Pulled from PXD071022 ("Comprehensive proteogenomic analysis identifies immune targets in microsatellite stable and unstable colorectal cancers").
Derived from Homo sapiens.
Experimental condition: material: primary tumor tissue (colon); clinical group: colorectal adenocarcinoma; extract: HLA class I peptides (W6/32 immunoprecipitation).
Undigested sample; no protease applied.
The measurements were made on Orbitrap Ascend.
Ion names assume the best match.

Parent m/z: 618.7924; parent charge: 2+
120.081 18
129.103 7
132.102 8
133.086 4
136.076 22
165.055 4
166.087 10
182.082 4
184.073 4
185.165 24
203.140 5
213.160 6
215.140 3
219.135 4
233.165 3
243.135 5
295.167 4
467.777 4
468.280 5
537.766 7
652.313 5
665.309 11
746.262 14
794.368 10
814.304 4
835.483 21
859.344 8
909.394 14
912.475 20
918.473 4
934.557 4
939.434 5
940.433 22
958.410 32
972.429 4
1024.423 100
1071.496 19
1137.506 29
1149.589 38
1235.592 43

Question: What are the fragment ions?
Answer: 166.087: y1, 794.368: y6, 909.394: y7, 1024.423: y8, 1137.506: y9, 213.160: b2, 958.410: b8, 1071.496: b9, 185.165: a2, 120.081: imm(F)

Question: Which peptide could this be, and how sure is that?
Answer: VLDDDREDLF (confident, 99%)

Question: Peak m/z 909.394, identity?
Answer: m/z 909.394 is y7: the last 7 residues (DDREDLF), charge 1+.

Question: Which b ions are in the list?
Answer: b2, b8 and b9.

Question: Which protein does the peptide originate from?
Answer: Sorting nexin-2 (SNX2, O60749), residues 65 to 74.

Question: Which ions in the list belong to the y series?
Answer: y1, y6, y7, y8 and y9.